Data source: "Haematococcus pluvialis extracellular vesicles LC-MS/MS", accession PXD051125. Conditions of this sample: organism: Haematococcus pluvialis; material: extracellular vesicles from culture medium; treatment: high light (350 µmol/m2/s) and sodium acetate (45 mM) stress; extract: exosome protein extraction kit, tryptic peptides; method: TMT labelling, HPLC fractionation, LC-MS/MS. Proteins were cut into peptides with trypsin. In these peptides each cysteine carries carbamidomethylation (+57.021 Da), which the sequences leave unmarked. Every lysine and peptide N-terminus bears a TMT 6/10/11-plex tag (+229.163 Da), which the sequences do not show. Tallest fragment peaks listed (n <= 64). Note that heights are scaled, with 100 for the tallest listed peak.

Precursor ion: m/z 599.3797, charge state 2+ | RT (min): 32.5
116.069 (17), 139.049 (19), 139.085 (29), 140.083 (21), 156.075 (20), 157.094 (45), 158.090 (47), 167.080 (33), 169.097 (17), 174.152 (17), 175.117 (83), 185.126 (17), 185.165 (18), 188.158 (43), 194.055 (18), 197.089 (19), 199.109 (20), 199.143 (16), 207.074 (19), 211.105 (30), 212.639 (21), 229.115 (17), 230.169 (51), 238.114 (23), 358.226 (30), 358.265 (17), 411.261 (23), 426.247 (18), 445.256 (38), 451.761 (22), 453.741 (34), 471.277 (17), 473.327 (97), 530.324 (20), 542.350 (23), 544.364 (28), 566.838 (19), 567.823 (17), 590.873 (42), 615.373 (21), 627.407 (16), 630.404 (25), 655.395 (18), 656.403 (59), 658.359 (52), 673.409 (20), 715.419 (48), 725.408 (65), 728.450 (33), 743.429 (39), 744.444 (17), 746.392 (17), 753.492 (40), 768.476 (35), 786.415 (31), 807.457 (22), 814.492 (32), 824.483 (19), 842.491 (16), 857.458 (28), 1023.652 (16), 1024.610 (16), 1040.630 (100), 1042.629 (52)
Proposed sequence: QSPLLVGVR - 98%
PTMs: only the fixed ones | Monoisotopic mass: 1196.7444 Da | Mass error: +0.4 ppm | Explained intensity: 18% | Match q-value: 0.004
Labelled peaks:
- y1, 175.117
- y7, 753.492
- b1, 358.226
- b2, 445.256
- b4, 655.395
- b5, 768.476
- y1-NH3, 158.090
- cleaved tag, 230.169